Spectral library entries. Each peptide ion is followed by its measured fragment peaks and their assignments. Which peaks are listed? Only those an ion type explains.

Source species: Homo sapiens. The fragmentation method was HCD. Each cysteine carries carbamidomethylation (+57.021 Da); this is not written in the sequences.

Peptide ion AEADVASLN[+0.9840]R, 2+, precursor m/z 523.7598
{173.092, 941}[a2] {173.129, 86}[SL-CO internal] {175.119, 342}[y1] {187.071, 76}[AD internal]
{201.087, 999}[b2] {201.123, 64}[SL internal] {258.145, 91}[VAS internal] {272.124, 130}[b3]
{272.134, 104}[y2-H2O] {273.119, 115}[y2-NH3] {286.140, 105}[ADV internal] {290.146, 369}[y2]
{298.103, 71}[EAD-H2O internal] {316.114, 77}[EAD internal] {387.151, 179}[b4] {403.230, 85}[y3]
{490.261, 347}[y4] {543.289, 72}[y5-H2O] {561.299, 996}[y5] {660.367, 568}[y6]
{775.394, 477}[y7] {846.432, 752}[y8]
Match probability: 0.99

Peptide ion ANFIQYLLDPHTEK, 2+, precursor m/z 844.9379
{120.081, 193}[imm. F] {129.103, 43}[y1-H2O] {136.076, 54}[imm. Y] {147.113, 37}[y1]
{169.062, 43}[b2-NH3] {186.088, 430}[b2] {235.120, 134}[PH internal] {242.151, 36}[IQ internal]
{262.119, 34}[NF internal] {333.157, 526}[b3] {375.204, 32}[NFI internal] {377.205, 135}[y3]
{405.215, 46}[IQY internal] {418.247, 49}[a4] {446.243, 68}[b4] {465.211, 73}[PHTE internal]
{514.259, 62}[y4] {593.307, 158}[y5-H2O] {611.317, 999}[y5] {720.333, 34}[b6-NH3]
{726.344, 125}[y6] {737.363, 40}[b6] {839.431, 153}[y7] {952.513, 153}[y8]
{1115.578, 248}[y9] {1225.634, 44}[y10-H2O] {1226.613, 125}[y10-NH3] {1243.635, 135}[y10]
{1356.724, 58}[y11]
Match probability: 0.99

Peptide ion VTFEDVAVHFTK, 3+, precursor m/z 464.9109
{110.072, 116}[imm. H] {120.081, 999}[imm. F] {147.113, 128}[y1] {173.128, 559}[a2]
{201.124, 298}[b2] {221.128, 846}[TF-CO internal] {231.113, 82}[TF-H2O internal] {245.076, 84}[ED internal]
{248.161, 94}[y2] {249.123, 689}[TF internal] {277.118, 280}[FE internal] {285.134, 174}[HF internal]
{308.172, 90}[AVH internal] {392.144, 310}[FED internal] {395.228, 229}[y3] {532.288, 590}[y4]
{596.805, 130}[y10^2] {597.305, 179}[y10^2 13C] {631.359, 287}[y5] {702.394, 609}[y6]
{801.464, 251}[y7] {916.488, 625}[y8] {1027.518, 82}[y9-H2O] {1045.531, 540}[y9]
Match probability: 0.99